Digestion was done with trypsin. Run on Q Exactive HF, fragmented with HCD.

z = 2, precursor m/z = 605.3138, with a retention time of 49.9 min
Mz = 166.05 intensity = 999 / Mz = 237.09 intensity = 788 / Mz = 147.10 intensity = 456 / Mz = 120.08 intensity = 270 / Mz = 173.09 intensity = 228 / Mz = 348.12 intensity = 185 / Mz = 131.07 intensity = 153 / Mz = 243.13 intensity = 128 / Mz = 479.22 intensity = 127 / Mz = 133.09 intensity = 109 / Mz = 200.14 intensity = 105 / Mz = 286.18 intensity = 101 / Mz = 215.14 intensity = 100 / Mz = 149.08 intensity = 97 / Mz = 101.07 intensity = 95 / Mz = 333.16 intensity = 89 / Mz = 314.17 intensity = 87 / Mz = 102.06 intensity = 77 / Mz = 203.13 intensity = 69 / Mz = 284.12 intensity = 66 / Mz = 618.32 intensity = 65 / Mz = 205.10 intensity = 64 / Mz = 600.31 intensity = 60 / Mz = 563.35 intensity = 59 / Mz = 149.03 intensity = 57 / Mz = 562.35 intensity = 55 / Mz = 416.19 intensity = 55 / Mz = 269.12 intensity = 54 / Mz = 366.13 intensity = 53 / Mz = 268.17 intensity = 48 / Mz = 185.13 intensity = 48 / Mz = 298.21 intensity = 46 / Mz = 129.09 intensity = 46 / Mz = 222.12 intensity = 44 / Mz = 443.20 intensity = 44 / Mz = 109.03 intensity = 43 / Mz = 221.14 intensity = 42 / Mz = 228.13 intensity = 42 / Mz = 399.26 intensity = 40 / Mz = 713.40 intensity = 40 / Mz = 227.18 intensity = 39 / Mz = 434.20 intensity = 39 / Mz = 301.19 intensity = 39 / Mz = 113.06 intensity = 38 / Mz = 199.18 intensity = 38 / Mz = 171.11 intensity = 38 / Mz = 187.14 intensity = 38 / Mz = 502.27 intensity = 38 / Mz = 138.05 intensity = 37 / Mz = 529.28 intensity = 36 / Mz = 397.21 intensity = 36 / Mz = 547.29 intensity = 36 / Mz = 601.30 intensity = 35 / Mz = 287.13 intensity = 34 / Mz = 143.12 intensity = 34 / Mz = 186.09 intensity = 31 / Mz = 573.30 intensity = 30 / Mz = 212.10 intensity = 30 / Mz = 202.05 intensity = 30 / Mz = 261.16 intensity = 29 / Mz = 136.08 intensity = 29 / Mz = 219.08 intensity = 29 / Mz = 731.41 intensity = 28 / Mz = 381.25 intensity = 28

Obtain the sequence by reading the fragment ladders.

Precursor (2+) at m/z 605.3138: neutral mass 1208.613 Da.

The y series is read from the C-terminus and starts from water plus a proton (19.018):
y1 166.05: +147.03 = M(+15.99)
y2 237.09: +71.04 = A
y3 366.13: +129.04 = E
y4 479.22: +113.09 = L/I
Beyond the last y ion, up to the whole peptide (MH+): 730.40 = a gap of unknown composition

b ions in order from the N-terminus, measured from a proton (1.007):
b2 205.10: +204.09 = tentatively F + G, order unknown
b3 333.16: +128.06 = Q
b4 434.20: +101.04 = T
b5 547.29: +113.09 = L/I
b6 618.32: +71.03 = A
b7 731.41: +113.09 = L/I

The steps fix <gap 204.09>QTLALLEAM(+15.99), where a mass stands for residues that they leave open. I and L are not distinguished.

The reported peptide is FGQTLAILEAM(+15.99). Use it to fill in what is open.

FG weighs 204.090, for the gap of 204.09.
The whole peptide comes to 1208.611 Da, against 1208.613 measured.

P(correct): 99%
Peak assignments:
- 101.07: immonium Q
- 102.06: immonium E
- 120.08: immonium F
- 166.05: y1
- 173.09: y2-CH4SO
- 186.09: int GQ
- 187.14: int TL-CO
- 199.18: int IL-CO
- 205.10: b2
- 215.14: int TL
- 219.08: y2-H2O
- 227.18: int IL
- 237.09: y2
- 243.13: int LE
- 268.17: int TLA-H2O
- 269.12: int GQT-H2O
- 286.18: int TLA
- 287.13: int GQT
- 298.21: int LAI
- 314.17: int LEA
- 333.16: b3
- 348.12: y3-H2O
- 366.13: y3
- 399.26: int TLAI
- 416.19: b4-H2O
- 434.20: b4
- 479.22: y4
- 529.28: b5-H2O
- 547.29: b5
- 600.31: b6-H2O
- 601.30: b6-NH3
- 618.32: b6
- 713.40: b7-H2O
- 731.41: b7